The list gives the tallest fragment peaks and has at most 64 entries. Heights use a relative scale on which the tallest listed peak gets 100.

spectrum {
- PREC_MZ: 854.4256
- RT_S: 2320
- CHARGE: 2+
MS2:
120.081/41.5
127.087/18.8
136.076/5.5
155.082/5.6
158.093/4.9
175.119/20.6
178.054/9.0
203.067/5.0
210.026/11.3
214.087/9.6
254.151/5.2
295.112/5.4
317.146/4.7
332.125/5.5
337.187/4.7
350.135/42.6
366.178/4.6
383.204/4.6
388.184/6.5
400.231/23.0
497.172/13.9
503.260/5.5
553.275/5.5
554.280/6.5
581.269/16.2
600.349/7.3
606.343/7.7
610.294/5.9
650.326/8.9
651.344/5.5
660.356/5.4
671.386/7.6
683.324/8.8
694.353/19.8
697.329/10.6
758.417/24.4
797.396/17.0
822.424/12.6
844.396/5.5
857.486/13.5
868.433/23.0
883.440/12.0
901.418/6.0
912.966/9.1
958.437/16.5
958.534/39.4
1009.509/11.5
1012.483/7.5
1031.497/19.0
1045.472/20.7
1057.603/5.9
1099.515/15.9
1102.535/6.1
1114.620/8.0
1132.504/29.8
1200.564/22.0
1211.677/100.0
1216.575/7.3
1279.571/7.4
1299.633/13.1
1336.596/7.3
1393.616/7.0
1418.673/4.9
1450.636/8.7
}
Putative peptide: SDFM[Oxidation]PGVTVSASLPAGR, 99%
Chemical formula: C73H118N20O25S | Monoisotopic mass: 1706.8298 Da | Intensity explained: 50% | From protein: Outer membrane protein OprM (oprM, A0A0S4KS28) | Location: 92-108 | Taxon: Candidatus Nitrospira | Neutral mass: 1706.837 Da
Identified fragments:
175.12: y1
400.23: y4
600.35: y6
671.39: y7
758.42: y8
857.49: y9
958.53: y10
1057.60: y11
1114.62: y12
1211.68: y13
606.34: y13²⁺
203.07: b2
350.14: b3
497.17: b4
158.09: y1-NH3
383.20: y4-NH3
332.13: b3-H2O
822.42: precursor-CH4SO²⁺
127.09: int. PG-CO
155.08: int. PG
254.15: int. PGV
295.11: int. FM[Oxidation]
120.08: F immonium

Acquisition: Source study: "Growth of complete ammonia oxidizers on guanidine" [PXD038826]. Species: Candidatus Nitrospira inopinata. Proteins were proteolysed with trypsin. Data were collected with HCD fragmentation on Q Exactive HF.